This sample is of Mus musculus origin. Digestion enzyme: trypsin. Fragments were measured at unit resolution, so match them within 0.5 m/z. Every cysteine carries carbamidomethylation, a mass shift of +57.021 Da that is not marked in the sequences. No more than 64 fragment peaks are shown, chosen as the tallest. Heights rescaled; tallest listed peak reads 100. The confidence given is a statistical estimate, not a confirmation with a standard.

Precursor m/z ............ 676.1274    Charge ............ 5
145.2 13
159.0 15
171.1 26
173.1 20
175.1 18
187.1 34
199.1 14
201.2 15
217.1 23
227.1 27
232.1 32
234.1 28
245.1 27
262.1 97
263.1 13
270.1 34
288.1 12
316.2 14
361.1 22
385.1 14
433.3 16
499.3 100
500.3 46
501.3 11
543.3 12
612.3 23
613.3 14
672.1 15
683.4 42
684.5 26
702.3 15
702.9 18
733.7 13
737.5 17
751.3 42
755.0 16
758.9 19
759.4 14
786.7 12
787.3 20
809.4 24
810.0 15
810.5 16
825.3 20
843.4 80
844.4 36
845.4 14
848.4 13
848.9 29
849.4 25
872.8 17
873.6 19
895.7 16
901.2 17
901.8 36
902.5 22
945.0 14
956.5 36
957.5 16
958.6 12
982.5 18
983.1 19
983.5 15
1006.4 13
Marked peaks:
175.1 → y(1) +R
288.1 → y(2) +L
499.3 → y(4) +PN
612.3 → y(5) +I
683.4 → y(6) +A
843.4 → y(7) +C
956.5 → y(8) +L
758.9 → y(13)(2+)
262.1 → b(2) +TC
361.1 → b(3) +V
270.1 → y(2)-H2O
234.1 → a(2)
844.4 → y(7) iso1
957.5 → y(8) iso1
Top hit: TCVADESAANCDKSLHTLFGDKLCAIPNLR (confidence 0.99)
Molecular formula: C141H230N42O48S3
Calculated mass: 3375.6010 Da
Precursor mass error: -0.1 ppm
Intensity explained: 37%
Backbone bonds with an ion: 10 of 29
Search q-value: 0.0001
Protein: Albumin (Alb, P07724)
Position in protein: 76-105
Organism: Mus musculus
Measured neutral mass: 3375.601 Da
Order not fixed by the main ion series: T1-C2, A4-T17, L18-K22, P27-N28